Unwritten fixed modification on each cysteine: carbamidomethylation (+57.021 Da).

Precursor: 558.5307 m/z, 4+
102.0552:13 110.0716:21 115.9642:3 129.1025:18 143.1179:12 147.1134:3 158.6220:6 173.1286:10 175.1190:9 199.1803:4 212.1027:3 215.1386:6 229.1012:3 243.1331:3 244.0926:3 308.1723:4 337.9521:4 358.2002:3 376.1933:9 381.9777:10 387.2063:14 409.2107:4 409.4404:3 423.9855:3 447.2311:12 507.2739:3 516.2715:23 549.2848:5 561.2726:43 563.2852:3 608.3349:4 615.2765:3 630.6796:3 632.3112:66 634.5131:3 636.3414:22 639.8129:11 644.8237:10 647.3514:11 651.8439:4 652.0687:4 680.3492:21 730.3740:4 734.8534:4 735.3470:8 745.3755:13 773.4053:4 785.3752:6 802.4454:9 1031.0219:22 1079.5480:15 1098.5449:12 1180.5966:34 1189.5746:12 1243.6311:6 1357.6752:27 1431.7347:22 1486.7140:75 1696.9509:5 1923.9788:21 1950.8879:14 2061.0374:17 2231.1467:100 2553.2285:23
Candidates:
1) KKVW[+31.9898]LDPNETNEIANANSR (confidence 85%)
Molecular formula: C94H151N29O34; Calculated monoisotopic mass: 2230.0978 Da; Bond coverage: 11 of 18; Stretches of unproven order: V3-D6, P7-N8, E9-T10, N17-S18
Identified fragments: 175.1190 (y1), 376.1933 (y3), 447.2311 (y4), 561.2726 (y5), 632.3112 (y6), 129.1025 (b2++), 802.4454 (b6), 507.2739 (b8++), 1243.6311 (b10), 1357.6752 (b11), 1486.7140 (b12), 563.2852 (b9-NH3++), 734.8534 (b12-H2O++), 735.3470 (b12-NH3++), 102.0552 (immonium E)

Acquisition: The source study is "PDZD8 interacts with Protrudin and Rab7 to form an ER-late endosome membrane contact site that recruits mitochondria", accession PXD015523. The specimen is from Homo sapiens. The sample: strain: HCT116; material: cells; treatment: DSP crosslinking; extract: immunoprecipitation, on-bead tryptic digest. Proteolytic enzyme: trypsin. Instrument for these spectra: Q Exactive Plus. Where isotope peaks gave a fragment's charge, it was converted to its singly charged m/z.